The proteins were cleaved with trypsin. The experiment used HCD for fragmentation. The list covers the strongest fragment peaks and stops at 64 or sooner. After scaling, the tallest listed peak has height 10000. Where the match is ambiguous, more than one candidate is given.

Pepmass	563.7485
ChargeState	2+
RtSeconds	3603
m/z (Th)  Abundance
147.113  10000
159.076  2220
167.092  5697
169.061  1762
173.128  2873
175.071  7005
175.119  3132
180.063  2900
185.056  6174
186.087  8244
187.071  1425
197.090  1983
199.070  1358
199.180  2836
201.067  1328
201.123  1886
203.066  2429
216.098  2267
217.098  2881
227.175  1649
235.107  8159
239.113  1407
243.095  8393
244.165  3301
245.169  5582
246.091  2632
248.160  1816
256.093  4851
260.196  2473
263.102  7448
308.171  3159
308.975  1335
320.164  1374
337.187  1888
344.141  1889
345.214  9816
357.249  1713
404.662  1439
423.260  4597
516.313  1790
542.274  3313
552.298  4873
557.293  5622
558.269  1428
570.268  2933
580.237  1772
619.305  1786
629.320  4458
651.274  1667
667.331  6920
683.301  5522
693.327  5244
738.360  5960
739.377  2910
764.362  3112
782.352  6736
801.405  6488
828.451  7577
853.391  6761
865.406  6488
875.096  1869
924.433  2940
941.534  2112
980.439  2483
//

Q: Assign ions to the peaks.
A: 147.113 y1+, 175.071 a2+, 667.331 y5+, 853.391 y7+, 185.056 b2-H2O+, 738.360 y6+, 552.298 y4+, 256.093 b3-H2O+, 423.260 y3+, 924.433 y8+, 260.196 y2+, 203.066 b2+

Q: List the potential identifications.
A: DSADAN(+0.98)EYLK (firm)

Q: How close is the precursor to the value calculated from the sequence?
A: Against the calculated m/z of 563.7486, the error is -0.1 ppm.

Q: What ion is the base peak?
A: The m/z 147.113 peak is y1+, meaning the last residue (K), charge 1+.

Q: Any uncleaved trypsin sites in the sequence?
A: No missed sites.